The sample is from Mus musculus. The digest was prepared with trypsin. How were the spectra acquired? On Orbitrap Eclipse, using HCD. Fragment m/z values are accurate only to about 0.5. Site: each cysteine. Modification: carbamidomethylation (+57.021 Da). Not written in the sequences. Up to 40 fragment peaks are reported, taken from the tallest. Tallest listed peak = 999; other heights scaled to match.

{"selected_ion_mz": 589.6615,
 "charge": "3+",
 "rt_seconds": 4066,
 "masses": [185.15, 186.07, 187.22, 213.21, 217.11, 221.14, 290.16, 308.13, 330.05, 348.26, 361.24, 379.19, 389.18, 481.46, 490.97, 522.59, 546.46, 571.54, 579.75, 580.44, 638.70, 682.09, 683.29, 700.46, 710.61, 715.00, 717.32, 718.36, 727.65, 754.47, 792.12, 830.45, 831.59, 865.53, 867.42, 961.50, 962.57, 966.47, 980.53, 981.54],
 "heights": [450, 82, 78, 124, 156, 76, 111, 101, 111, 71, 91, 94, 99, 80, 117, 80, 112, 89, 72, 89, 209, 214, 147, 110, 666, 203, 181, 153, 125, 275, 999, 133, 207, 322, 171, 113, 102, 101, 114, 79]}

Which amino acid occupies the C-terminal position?
Arginine [R].

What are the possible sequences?
- ALYGSVPVLLAHSFHR, probability 99%

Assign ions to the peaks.
y5 at 683.29, y6 at 754.47, y7 at 867.42, y8 at 980.53, y8²⁺ at 490.97, y11²⁺ at 638.70, y12²⁺ at 682.09, y13²⁺ at 710.61, y14²⁺ at 792.12, b2 at 185.15, b3 at 348.26, y10-H2O²⁺ at 579.75, y8 M+1 at 981.54